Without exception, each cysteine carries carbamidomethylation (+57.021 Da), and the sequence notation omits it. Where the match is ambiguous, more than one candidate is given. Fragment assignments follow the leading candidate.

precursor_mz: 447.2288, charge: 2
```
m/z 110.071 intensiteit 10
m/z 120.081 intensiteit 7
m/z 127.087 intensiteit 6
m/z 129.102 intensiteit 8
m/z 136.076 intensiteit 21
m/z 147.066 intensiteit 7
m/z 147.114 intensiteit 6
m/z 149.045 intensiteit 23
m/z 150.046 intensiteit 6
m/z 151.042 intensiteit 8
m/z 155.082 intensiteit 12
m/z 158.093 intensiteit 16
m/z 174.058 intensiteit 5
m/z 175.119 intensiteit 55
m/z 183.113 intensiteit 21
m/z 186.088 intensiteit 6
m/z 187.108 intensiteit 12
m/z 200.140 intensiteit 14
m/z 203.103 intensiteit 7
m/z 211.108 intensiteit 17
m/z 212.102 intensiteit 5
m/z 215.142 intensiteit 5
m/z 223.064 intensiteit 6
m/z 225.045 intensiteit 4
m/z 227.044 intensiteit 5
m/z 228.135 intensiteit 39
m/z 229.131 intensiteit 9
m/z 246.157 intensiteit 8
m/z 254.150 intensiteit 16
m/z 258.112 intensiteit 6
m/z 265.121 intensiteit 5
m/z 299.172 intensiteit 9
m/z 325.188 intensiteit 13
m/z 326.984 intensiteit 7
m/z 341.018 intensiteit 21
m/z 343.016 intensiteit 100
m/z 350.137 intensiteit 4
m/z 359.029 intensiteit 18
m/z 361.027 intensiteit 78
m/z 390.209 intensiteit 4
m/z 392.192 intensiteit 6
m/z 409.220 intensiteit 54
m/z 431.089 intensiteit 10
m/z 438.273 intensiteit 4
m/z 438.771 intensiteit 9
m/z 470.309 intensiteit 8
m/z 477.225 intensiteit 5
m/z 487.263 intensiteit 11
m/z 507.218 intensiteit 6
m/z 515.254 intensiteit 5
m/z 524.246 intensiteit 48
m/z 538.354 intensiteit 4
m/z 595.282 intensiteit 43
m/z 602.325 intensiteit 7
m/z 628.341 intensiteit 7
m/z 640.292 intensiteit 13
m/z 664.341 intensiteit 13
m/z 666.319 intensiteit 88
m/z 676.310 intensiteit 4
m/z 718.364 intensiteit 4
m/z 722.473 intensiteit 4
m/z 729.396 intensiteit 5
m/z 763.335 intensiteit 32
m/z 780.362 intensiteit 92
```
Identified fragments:
175.119	y1+ +R
246.157	y2+ +A
409.220	y3+ +Y
524.246	y4+ +D
595.282	y5+ +A
666.319	y6+ +A
780.362	y7+ +N
228.135	b2+ +IN
299.172	b3+ +A
158.093	y1-NH3+
229.131	y2-NH3+
392.192	y3-NH3+
507.218	y4-NH3+
763.335	y7-NH3+
211.108	b2-NH3+
200.140	a2+
186.088	internal NA
350.137	internal ADY
136.076	immonium Y
Best match: INAADYAR
Probability: 99%
PTMs: none
Theoretical neutral mass: 892.4403 Da
Explained intensity: 51%
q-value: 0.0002
Protein match: Putative protein-lysine deacylase ABHD14B (ABHD14B, A7YY28)
Neutral mass: 892.443 Da

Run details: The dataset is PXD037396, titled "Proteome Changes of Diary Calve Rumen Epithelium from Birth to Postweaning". The specimen is from Bos taurus. Experimental condition: strain: Holstein; material: rumen epithelium. Proteins were subjected to digestion with trypsin. Instrument: Q Exactive HF, HCD.